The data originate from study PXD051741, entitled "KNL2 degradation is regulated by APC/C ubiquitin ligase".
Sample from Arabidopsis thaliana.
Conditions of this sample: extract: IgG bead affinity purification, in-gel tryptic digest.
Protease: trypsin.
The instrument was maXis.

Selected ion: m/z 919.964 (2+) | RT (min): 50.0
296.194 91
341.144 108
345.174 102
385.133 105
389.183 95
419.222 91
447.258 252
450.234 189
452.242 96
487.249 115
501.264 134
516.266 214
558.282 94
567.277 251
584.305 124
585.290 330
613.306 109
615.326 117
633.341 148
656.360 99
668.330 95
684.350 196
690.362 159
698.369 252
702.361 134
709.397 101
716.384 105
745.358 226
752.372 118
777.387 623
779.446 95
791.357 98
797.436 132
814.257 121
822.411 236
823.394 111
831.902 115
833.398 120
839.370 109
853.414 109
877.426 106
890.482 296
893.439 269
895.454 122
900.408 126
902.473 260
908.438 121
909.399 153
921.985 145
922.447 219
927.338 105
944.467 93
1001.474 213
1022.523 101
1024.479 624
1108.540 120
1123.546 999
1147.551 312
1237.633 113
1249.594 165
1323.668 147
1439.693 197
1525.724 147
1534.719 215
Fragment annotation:
y4: 450.23
y8: 822.41
y9 +A: 893.44
y10 +M: 1024.48
y11 +V: 1123.55
y13 +SL: 1323.67
y15 +SD: 1525.72
b5: 516.27
b7 +SL: 716.38
b3-18: 296.19
b6-18: 585.29
b7-18: 698.37
b8-18: 797.44
First choice: ISISDSLVMADSAVTMAK, probability 0.90
Monoisotopic mass: 1837.9165 Da; Explained intensity: 33%; Bonds covered: 7 of 17; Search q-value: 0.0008; Cleavage: one end was not made by the enzyme; Residues whose order the peaks leave open: I1-I3, S4-D5, S6-L7, D11-V14, T15-K18